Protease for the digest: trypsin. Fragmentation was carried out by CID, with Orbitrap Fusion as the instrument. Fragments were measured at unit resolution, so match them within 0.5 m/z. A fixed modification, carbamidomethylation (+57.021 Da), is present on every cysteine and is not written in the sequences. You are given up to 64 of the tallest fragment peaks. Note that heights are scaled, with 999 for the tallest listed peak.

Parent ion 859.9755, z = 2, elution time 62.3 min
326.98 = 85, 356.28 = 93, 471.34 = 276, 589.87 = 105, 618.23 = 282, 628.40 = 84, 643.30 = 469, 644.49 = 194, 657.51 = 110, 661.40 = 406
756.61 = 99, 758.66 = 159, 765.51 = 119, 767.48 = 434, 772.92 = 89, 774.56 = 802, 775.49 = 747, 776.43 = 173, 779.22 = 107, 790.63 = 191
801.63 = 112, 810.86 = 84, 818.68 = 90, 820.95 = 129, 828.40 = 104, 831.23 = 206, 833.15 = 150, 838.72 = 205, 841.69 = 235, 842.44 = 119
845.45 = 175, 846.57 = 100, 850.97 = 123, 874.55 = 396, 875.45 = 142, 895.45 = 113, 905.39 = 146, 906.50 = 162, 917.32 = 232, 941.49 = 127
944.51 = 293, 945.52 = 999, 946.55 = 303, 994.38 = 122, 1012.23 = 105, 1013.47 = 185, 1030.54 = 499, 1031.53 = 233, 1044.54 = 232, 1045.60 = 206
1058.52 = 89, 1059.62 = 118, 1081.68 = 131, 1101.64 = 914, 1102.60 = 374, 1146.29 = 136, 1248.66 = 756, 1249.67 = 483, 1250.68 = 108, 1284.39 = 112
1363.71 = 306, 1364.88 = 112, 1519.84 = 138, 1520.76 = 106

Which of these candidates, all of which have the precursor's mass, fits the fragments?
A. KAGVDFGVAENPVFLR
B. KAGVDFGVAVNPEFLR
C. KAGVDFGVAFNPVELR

Option: B; peptide: KAGVDFGVAVNPEFLR. How many b and y ions match? 15 for A, 19 for B and 13 for C.

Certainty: very high
Peak labels: b4 = 356.28, b5 = 471.34, b6 = 618.23, y5 = 661.40, b15(2+) = 772.92, b8 = 774.56, b9-NH3 = 828.40, b9 = 845.45, b9 isotope = 846.57, precursor-H2O(2+) = 850.97, y7 = 874.55, y7 isotope = 875.45, b10 = 944.51, y8 = 945.52, y8 isotope = 946.55, y9 = 1044.54, b11 = 1058.52, y10 = 1101.64, y10 isotope = 1102.60, y11 = 1248.66, y11 isotope = 1249.67, y12 = 1363.71, y12 isotope = 1364.88, y14 = 1519.84, y14 isotope = 1520.76